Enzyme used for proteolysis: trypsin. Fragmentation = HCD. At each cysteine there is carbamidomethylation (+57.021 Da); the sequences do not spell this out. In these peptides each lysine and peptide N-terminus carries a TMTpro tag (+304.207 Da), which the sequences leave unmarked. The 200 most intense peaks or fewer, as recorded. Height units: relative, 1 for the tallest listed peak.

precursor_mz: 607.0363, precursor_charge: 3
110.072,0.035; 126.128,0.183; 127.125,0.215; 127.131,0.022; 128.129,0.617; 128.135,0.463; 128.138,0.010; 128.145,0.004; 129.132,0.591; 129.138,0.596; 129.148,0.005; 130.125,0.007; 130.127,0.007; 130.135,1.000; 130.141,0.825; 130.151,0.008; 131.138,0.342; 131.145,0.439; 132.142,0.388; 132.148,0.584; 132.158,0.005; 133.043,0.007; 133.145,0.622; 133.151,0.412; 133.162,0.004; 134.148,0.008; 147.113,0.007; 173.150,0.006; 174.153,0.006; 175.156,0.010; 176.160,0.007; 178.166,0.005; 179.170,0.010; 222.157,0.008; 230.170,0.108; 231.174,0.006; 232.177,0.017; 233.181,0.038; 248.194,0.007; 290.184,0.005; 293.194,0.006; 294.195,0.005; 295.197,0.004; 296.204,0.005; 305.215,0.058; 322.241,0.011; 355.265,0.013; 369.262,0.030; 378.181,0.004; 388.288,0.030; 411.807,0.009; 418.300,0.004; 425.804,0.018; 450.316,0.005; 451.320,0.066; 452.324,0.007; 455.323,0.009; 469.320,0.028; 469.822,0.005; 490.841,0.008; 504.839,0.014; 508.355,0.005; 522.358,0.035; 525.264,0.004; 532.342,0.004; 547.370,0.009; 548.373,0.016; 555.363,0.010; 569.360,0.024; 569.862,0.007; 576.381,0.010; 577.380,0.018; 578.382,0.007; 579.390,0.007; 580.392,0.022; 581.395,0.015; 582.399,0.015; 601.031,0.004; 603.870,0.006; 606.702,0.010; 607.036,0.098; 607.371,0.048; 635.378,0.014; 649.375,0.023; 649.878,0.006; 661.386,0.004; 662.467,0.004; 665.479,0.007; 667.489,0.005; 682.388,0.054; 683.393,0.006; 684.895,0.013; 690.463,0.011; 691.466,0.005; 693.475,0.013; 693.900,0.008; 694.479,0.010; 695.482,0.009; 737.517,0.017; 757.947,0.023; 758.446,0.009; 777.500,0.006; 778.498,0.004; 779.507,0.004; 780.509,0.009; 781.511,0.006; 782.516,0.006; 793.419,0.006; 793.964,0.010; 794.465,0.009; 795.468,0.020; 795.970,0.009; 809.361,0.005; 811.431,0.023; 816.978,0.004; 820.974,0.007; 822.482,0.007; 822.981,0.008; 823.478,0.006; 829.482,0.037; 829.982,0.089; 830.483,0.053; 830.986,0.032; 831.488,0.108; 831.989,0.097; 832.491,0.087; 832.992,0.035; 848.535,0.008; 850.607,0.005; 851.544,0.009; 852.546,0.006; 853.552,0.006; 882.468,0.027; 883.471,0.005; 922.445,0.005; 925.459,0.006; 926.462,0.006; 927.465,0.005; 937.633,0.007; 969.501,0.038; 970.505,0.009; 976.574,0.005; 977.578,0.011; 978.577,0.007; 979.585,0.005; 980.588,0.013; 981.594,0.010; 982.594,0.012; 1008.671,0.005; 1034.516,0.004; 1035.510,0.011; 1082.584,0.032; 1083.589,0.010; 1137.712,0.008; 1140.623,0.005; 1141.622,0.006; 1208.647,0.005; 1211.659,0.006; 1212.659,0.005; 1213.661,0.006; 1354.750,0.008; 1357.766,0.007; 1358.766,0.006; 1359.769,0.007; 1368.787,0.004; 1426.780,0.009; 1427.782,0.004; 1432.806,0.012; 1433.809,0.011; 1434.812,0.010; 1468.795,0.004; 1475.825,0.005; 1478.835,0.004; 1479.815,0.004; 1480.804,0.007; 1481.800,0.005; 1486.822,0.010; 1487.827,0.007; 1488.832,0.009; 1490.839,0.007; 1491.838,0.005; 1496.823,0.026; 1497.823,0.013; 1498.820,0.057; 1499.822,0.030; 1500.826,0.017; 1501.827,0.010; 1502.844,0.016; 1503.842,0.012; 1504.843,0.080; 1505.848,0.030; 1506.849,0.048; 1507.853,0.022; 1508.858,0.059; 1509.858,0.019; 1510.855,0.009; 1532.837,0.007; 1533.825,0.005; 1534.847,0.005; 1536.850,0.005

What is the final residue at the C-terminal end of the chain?
The residue is lysine (K).

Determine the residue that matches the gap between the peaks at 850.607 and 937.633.
The distance between the peaks is 87.026, which fits the residue mass of serine (S), 87.032.

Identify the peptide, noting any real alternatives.
1) KLSAECAK, 0.99

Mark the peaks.
451.320: y(1); 522.358: y(2); 682.388: y(3); 811.431: y(4); 882.468: y(5); 969.501: y(6); 1082.584: y(7); 737.517: b(1); 369.262: b(1) 2+; 850.607: b(2); 425.804: b(2) 2+; 937.633: b(3); 469.320: b(3) 2+; 1008.671: b(4); 504.839: b(4) 2+; 1137.712: b(5); 569.360: b(5) 2+; 649.375: b(6) 2+; 1368.787: b(7); 684.895: b(7) 2+; 793.419: y(4)-H2O; 601.031: precursor-H2O 3+; 607.036: precursor 3+; 133.043: immonium C(cam); 305.215: whole tag; 126.128: tag reporter; 127.125: tag reporter; 127.131: tag reporter; 128.129: tag reporter; 128.135: tag reporter; 128.138: tag reporter; 129.132: tag reporter; 129.138: tag reporter; 130.127: tag reporter; 130.135: tag reporter; 130.141: tag reporter; 131.138: tag reporter; 131.145: tag reporter; 132.142: tag reporter; 132.148: tag reporter; 133.145: tag reporter; 133.151: tag reporter; 134.148: tag reporter; 452.324: y(1) isotope; 469.822: b(3) 2+ isotope; 569.862: b(5) 2+ isotope; 607.371: precursor 3+ isotope; 649.878: b(6) 2+ isotope; 683.393: y(3) isotope; 883.471: y(5) isotope; 970.505: y(6) isotope; 1083.589: y(7) isotope